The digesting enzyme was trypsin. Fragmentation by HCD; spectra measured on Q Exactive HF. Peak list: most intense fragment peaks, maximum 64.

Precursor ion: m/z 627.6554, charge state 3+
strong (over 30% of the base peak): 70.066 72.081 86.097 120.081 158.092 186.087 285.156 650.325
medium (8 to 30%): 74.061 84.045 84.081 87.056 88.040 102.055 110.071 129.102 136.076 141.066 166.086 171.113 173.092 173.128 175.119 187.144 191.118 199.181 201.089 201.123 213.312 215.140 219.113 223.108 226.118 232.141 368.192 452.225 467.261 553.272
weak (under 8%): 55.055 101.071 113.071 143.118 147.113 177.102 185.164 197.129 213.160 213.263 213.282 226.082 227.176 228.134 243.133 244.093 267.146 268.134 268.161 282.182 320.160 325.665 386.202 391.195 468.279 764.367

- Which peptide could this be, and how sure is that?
  NAVTVLTAFAENPTGYGR (near certain)

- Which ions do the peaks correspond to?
  70.066 (imm(P)) | 72.081 (imm(V)) | 74.061 (imm(T)) | 84.045 (imm(E-H2O)) | 86.097 (imm(L/I)) | 87.056 (a1) | 102.055 (imm(E)) | 120.081 (imm(F)) | 136.076 (imm(Y)) | 143.118 (internal AV-CO) | 158.092 (a2) | 171.113 (internal AV) | 173.092 (internal TA) | 173.128 (internal VT-CO) | 175.119 (y1) | 185.164 (internal VL-CO) | 186.087 (b2) | 187.144 (internal LT-CO) | 191.118 (internal AF-CO) | 197.129 (internal LT-H2O) | 201.089 (internal AE) | 201.123 (internal VT) | 213.160 (internal VL) | 215.140 (internal LT) | 219.113 (internal AF) | 226.082 (internal EN-H2O) | 232.141 (y2) | 244.093 (internal EN) | 267.146 (b3-H2O) | 285.156 (b3) | 320.160 (internal TAF) | 325.665 (y6++) | 368.192 (b4-H2O) | 386.202 (b4) | 391.195 (internal TAFA) | 452.225 (y4) | 467.261 (b5-H2O) | 553.272 (y5) | 650.325 (y6) | 764.367 (y7)

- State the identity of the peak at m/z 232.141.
  m/z 232.141 is labelled y2, which refers to the last 2 residues (GR), charge 1+.

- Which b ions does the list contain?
  b2, b3 and b4.